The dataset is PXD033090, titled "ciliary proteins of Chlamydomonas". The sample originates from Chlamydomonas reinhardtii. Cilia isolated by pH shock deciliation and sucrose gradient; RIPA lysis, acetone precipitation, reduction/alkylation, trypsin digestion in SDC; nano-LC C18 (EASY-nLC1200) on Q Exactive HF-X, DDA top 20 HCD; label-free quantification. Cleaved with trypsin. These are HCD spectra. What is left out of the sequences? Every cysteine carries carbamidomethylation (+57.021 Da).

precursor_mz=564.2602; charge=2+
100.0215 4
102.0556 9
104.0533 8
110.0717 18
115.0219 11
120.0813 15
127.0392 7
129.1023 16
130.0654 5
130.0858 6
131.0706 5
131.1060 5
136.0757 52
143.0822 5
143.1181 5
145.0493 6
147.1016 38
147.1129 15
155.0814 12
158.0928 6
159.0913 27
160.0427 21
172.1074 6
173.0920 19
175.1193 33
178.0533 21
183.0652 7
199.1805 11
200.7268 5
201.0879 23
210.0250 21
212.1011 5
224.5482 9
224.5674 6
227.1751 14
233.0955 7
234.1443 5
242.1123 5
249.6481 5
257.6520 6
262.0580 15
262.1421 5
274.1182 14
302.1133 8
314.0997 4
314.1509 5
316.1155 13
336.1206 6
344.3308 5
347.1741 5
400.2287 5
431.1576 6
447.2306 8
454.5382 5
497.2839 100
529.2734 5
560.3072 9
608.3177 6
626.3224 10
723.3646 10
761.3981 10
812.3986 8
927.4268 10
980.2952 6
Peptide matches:
  AEDWEPPAGR - 0.99
Modifications: none
Monoisotopic mass: 1126.5043 Da
Precursor error: +1.3 ppm
Cleavages seen: 6 of 9
Protein match: Flagellar radial spoke protein 4 (RSP4, Q01656)
Neutral mass: 1126.506 Da
What each peak is:
102.0556	imm E
158.0928	y1-NH3
159.0913	imm W
173.0920	a2
175.1193	y1
201.0879	b2
316.1155	b3
400.2287	y4
431.1576	internal-EDW
497.2839	y5
608.3177	y6-H2O
626.3224	y6
812.3986	y7
927.4268	y8